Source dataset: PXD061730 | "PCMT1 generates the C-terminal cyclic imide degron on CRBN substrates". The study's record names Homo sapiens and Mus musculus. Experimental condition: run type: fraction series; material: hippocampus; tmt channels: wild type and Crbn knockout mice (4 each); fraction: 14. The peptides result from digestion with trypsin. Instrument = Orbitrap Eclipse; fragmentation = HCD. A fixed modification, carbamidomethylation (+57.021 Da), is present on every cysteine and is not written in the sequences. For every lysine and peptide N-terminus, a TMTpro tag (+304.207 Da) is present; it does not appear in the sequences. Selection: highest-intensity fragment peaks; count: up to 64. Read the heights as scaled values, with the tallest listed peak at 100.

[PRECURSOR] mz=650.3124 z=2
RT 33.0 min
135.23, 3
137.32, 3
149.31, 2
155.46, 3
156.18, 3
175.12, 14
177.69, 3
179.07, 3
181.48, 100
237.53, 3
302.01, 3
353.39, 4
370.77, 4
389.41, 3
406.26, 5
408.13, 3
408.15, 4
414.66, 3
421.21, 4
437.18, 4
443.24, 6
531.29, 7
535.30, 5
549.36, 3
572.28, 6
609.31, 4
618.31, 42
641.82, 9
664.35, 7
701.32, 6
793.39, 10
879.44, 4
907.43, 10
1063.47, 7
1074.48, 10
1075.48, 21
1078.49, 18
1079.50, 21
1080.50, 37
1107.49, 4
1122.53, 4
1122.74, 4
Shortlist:
1. TEEENAM(ox)R (prob. 0.90)
Elemental formula: C45[13C]7H87N13[15N]2O21S | Theoretical neutral mass: 1298.6097 Da | Matched intensity: 29% | Backbone bonds with an ion: 6 of 7 | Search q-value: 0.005 | From protein: Microtubule-associated protein 9 (Map9, Q3TRR0) | Residues: 500-507 | Species: Mus musculus | Neutral mass: 1298.610 Da | Order not shown by the fragments: A6-M7
Peak identities:
  175.12 y1
  406.26 b1
  535.30 b2
  664.35 b3
  793.39 b4
  907.43 b5
  443.24 y4-64
  572.28 y5-64
  701.32 y6-64
  1107.49 b7-18
  879.44 a5
  618.31 p-64(2+)